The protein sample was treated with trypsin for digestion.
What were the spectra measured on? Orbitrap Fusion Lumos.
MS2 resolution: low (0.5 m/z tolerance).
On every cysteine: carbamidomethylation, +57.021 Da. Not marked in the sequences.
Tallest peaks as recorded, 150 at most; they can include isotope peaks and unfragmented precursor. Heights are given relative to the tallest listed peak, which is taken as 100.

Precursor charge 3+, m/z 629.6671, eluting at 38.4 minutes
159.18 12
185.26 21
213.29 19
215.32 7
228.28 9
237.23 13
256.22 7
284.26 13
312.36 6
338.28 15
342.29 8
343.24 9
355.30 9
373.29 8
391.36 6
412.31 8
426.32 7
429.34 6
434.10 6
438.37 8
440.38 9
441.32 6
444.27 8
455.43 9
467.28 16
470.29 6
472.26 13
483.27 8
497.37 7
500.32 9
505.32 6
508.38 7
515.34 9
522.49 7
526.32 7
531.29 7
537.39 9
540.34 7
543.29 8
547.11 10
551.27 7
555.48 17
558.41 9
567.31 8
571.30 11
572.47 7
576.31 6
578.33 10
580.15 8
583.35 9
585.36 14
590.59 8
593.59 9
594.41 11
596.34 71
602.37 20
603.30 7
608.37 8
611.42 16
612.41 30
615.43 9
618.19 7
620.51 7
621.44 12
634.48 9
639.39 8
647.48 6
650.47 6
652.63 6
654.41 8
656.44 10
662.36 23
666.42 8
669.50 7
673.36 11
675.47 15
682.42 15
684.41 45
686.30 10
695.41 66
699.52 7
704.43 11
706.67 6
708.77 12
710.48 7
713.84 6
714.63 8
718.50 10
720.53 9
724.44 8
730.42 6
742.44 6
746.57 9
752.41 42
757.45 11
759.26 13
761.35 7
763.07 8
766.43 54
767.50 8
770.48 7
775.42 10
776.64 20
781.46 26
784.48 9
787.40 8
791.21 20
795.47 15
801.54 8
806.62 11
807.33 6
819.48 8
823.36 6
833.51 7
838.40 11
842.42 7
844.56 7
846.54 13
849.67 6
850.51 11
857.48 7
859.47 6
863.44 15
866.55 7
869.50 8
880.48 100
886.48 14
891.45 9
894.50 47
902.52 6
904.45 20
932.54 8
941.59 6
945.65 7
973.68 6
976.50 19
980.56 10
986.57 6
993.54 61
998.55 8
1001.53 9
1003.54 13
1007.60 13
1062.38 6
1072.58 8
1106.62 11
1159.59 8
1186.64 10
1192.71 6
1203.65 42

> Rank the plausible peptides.
LVVGADEPILNAVEEYR
Probability correct: 0.99

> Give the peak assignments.
a(2) = 185.26; b(2) = 213.29; a(3) = 284.26; b(3) = 312.36; y(2) = 338.28; b(5) = 440.38; y(3) = 467.28; y(8)^2 = 497.37; b(6)-H2O = 537.39; y(4)-H2O = 578.33; y(4) = 596.34; y(10)^2 = 602.37; a(7) = 656.44; b(7)-H2O = 666.42; b(7) = 684.41; y(5) = 695.41; y(12)^2 = 724.44; y(6) = 766.43; y(6) iso1 = 767.50; b(15)^2 = 775.42; b(8) = 781.46; y(7)-NH3 = 863.44; y(7) = 880.48; b(9) = 894.50; y(8) = 993.54; b(10) = 1007.60; y(9) = 1106.62; b(12) = 1192.71; y(10) = 1203.65